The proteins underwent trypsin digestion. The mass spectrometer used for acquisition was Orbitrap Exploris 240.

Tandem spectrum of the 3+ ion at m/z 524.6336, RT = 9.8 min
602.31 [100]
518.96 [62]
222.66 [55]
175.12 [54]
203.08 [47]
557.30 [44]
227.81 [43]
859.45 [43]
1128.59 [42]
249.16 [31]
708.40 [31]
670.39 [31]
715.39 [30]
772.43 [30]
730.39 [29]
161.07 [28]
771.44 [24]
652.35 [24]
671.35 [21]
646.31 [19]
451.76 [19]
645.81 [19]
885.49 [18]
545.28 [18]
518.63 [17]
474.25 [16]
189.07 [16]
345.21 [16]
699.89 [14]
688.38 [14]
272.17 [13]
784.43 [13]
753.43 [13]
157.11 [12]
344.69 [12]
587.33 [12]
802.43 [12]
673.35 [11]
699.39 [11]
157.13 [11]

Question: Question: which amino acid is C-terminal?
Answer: Arginine, written R.

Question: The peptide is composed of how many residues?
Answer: Peptide length = 13 residues.

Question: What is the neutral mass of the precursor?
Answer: From (m/z − 1.00728) × 3 we get 1570.879 Da.

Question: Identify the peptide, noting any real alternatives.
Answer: RLESALTIEDLRR
Estimated confidence: 0.99

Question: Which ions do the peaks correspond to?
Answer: 518.96: prec-NH3+++, 222.66: y3++, 175.12: y1, 557.30: b5, 1128.59: b10, 708.40: y12++, 670.39: b6, 771.44: b7, 671.35: y5-NH3, 451.76: y7++, 885.49: y7-NH3, 518.63: prec-H2O+++, 699.89: b12++ iso1, 688.38: y5, 784.43: y6-NH3, 753.43: b7-H2O, 157.11: y1-H2O, 344.69: y5++, 587.33: y10++, 699.39: b12++

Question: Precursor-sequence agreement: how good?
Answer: The error is -0.1 ppm, given a calculated m/z of 524.6336.